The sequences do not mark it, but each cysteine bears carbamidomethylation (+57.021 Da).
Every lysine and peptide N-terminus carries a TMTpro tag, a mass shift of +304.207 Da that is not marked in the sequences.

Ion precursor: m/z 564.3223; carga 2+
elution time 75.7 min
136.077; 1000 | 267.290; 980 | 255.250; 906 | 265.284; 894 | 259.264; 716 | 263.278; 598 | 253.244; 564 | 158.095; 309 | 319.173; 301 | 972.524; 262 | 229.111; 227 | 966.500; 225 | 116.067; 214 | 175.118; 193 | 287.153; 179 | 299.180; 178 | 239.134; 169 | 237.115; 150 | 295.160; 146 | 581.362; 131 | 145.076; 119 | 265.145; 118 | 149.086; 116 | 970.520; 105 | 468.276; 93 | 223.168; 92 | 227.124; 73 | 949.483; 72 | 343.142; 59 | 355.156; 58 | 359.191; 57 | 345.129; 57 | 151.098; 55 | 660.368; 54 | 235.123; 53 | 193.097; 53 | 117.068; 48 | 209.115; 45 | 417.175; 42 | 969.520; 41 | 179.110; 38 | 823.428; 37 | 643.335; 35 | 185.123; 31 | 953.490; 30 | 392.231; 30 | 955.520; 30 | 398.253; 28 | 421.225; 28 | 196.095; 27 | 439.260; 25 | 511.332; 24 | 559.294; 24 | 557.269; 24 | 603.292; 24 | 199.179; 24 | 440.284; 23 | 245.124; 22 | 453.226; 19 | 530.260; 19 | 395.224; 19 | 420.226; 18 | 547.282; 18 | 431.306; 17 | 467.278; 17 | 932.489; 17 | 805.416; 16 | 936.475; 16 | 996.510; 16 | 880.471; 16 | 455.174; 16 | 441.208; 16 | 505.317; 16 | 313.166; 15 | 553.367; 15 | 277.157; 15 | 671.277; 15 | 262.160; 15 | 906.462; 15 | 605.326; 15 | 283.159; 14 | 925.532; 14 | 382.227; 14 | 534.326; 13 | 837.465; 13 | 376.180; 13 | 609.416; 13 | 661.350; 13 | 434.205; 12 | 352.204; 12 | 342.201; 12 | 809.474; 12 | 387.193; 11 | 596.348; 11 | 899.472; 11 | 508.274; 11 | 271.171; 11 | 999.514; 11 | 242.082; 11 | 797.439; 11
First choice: YLIDGSR, probability 0.95
Calculated mass: 1126.6307 Da
Error: -0.6 ppm
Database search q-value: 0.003
Termini: one end was not made by the enzyme
Labelled peaks:
- immonium Y, 136.077
- y1-NH3, 158.095
- y1, 175.118
- y2-NH3, 245.124
- y5-H2O++, 265.145
- y3, 319.173
- int. LID, 342.201
- y4-NH3, 417.175
- y4, 434.205
- a1, 440.284
- b1, 468.276
- y5-NH3, 530.260
- y5, 547.282
- a2, 553.367
- b2, 581.362
- y6-NH3, 643.335
- y6, 660.368
- b4, 809.474

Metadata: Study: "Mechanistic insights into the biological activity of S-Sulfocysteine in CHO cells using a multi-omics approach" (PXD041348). Biological source: Cricetulus griseus. Digestion enzyme: trypsin. For these measurements the instrument was timsTOF Pro.